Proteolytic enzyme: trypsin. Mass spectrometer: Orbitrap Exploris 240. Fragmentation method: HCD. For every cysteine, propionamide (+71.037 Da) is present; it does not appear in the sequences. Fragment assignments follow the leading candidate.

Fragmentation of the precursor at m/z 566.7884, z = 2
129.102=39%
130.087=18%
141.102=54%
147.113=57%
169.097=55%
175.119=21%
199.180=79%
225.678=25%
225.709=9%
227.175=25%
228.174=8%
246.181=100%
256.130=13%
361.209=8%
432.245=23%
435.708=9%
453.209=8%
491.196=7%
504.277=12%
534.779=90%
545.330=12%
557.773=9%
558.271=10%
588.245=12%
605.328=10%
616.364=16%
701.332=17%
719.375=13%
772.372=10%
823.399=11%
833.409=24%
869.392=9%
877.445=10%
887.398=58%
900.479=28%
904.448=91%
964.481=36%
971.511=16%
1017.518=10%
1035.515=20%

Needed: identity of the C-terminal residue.
K (lysine).

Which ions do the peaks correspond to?
147.113 -> y1; 246.181 -> y2; 361.209 -> y3; 432.245 -> y4; 545.330 -> y5; 616.364 -> y6; 877.445 -> y8; 964.481 -> y9; 1035.515 -> y10; 169.097 -> b2; 256.130 -> b3; 588.245 -> b6; 701.332 -> b7; 772.372 -> b8; 887.398 -> b9; 129.102 -> y1-H2O; 130.087 -> y1-NH3; 900.479 -> y9-CH4SO; 971.511 -> y10-CH4SO; 1017.518 -> y10-H2O; 453.209 -> b5-CH4SO; 823.399 -> b9-CH4SO; 869.392 -> b9-H2O; 141.102 -> a2; 557.773 -> p-H2O²⁺; 558.271 -> p-NH3²⁺

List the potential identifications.
PASNM[Oxidation]AIADVK
Assignment confidence: secure

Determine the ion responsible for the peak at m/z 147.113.
mz=147.113; ion=y1; description=the last residue (K), charge 1+

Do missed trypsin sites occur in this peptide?
No site was missed.